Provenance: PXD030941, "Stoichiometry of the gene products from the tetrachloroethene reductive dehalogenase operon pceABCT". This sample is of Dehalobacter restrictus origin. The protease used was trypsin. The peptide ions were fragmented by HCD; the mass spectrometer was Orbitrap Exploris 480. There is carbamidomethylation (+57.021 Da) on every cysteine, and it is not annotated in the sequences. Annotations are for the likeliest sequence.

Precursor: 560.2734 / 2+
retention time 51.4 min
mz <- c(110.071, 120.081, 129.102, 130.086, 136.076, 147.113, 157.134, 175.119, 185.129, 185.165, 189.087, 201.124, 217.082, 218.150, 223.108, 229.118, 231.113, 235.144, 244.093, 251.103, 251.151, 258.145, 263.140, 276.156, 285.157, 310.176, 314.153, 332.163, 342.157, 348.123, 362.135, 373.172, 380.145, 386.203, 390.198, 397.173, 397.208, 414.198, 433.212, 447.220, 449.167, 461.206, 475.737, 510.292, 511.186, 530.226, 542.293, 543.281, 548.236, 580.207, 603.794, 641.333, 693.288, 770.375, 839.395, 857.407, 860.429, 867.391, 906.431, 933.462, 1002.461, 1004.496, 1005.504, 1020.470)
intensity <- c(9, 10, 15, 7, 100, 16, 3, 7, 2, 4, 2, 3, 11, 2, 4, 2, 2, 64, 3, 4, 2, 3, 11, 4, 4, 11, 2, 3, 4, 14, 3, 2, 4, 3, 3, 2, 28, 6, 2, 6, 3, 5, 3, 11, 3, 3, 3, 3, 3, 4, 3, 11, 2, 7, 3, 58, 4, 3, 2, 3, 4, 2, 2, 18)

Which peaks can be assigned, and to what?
{"147.113": "y1 +K", "310.176": "y2 +Y", "397.208": "y3 +S", "510.292": "y4 +I", "641.333": "y5 +M", "770.375": "y6 +E", "857.407": "y7 +S", "1020.470": "y8 +Y", "263.140": "b2 +VY", "129.102": "y1-H2O", "130.086": "y1-NH3", "839.395": "y7-H2O", "1002.461": "y8-H2O", "332.163": "b3-H2O", "461.206": "b4-H2O", "235.144": "a2", "189.087": "internal SE-CO", "201.124": "internal IS", "217.082": "internal SE", "223.108": "internal YS-CO", "251.103": "internal YS", "348.123": "internal SEM", "362.135": "internal YSE-H2O", "380.145": "internal YSE", "511.186": "internal YSEM", "136.076": "imm. Y"}

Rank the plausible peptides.
VYSEMISYK
Match probability: 0.99

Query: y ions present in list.
y1, y2, y3, y4, y5, y6, y7 and y8.

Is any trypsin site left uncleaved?
It has none.

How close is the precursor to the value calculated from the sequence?
The expected m/z is 560.2732, making the error +0.4 ppm.

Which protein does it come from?
GMP synthase [glutamine-hydrolyzing] (guaA, A0A857DLK2), residues 28 to 36.